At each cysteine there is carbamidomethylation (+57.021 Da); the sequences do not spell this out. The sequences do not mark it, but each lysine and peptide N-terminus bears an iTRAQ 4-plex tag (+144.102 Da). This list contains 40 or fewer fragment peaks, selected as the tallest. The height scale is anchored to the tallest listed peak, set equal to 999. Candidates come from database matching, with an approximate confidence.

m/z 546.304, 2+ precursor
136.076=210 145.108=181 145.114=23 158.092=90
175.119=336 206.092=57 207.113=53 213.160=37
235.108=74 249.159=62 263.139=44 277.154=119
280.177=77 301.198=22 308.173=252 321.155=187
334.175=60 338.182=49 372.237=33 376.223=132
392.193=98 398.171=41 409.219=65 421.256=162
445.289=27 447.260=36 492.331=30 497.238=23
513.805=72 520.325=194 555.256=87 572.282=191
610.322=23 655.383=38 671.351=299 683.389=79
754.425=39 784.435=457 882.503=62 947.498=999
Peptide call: YIVYAYR
Est. probability: 0.99
PTMs: only the fixed ones | Share of listed intensity explained: 70% | Protein: Zona pellucida-binding protein 1 (Zpbp, Q62522) | Taxon: Mus musculus
Fragment ions:
Imm-Y 136.08
tag ion 145.11
y1-NH3 158.09
y1 175.12
YA-CO internal 207.11
IV internal 213.16
YA internal 235.11
VY internal 263.14
a1 280.18
b1 308.17
y2-NH3 321.16
VYA internal 334.18
y2 338.18
IVY internal 376.22
y3-NH3 392.19
YAY internal 398.17
y3 409.22
b2 421.26
IVYA internal 447.26
a3 492.33
VYAY internal 497.24
b3 520.33
y4-NH3 555.26
y4 572.28
y5 671.35
b4 683.39
b5 754.43
y6 784.44

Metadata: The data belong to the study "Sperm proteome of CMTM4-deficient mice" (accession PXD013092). The sample comes from Mus musculus. Sample details: material: sperm; itraq mix: Cmtm4 knockout and wild type. Proteolysis was carried out with trypsin. Run on Q Exactive.